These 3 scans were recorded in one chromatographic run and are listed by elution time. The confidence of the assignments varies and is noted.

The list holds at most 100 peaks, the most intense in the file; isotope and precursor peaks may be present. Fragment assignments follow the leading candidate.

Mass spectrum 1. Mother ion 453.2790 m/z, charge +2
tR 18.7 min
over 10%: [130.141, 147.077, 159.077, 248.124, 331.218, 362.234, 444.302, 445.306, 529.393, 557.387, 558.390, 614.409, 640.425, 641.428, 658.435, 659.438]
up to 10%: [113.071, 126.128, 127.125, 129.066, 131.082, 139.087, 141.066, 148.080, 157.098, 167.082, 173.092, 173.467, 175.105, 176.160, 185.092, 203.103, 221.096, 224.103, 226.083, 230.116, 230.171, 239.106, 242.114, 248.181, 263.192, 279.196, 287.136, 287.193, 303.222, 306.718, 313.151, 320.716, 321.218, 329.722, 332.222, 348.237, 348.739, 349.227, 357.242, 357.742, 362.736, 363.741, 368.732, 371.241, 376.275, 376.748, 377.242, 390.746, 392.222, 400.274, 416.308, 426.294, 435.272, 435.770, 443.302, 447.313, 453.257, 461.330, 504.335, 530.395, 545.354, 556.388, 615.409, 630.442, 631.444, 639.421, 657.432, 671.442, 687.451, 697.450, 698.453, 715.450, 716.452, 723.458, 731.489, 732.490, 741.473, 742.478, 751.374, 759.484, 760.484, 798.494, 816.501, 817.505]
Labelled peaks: -
Best candidate: unidentified

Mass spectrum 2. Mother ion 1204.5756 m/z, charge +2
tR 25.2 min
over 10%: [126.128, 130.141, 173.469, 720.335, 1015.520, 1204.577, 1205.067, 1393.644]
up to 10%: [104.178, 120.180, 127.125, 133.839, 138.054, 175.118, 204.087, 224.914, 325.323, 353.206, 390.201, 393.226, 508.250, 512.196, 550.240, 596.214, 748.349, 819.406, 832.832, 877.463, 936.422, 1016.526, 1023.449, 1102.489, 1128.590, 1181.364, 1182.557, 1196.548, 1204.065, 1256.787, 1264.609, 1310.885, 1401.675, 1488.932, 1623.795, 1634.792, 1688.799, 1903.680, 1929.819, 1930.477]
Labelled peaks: 175.12 y1, 393.23 y3, 508.25 y4, 720.34 y6, 819.41 y7, 1015.52 y9, 390.20 b1, 550.24 b2, 748.35 b4, 936.42 b6, 1023.45 b7, 1264.61 b9, 1393.64 b10, 1688.80 b13, 1204.58 precursor^2, 126.13 reporter ion, 127.13 reporter ion, 130.14 reporter ion, 1016.53 y9+i
Best candidate: [+229.1629]-C[+57.0215]C[+57.0215]PTSTSQLEPVVPDDAFR - 99%
Mods: a TMT 6/10/11-plex tag on the N-terminus, carbamidomethylation on C1 and carbamidomethylation on C2; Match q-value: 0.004

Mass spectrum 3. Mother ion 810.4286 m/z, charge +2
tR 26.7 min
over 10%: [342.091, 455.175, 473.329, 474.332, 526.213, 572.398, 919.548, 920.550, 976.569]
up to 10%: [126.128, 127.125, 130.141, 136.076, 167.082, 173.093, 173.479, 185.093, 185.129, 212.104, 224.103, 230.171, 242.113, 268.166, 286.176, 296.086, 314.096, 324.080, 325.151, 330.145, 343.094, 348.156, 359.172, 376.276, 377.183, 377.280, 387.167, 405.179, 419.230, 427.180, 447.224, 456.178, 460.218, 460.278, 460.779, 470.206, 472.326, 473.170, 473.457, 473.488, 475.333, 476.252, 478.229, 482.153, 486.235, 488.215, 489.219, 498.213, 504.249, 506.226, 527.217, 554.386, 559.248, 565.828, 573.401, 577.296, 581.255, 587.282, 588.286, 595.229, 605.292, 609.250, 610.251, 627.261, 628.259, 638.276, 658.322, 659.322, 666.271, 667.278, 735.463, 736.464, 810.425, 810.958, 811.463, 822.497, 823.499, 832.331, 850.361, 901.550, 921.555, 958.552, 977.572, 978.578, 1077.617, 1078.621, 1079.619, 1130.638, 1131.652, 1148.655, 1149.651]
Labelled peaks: -
Best candidate: unknown

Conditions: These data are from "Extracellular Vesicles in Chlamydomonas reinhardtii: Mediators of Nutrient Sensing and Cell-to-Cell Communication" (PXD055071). Sample from Chlamydomonas reinhardtii. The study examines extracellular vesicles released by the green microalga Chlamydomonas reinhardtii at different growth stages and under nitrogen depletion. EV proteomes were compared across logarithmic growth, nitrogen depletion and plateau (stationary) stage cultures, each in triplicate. Sample details: material: extracellular vesicles from culture medium. Proteolysis was carried out with trypsin. Precursors were fragmented using HCD; instrument: Orbitrap Fusion.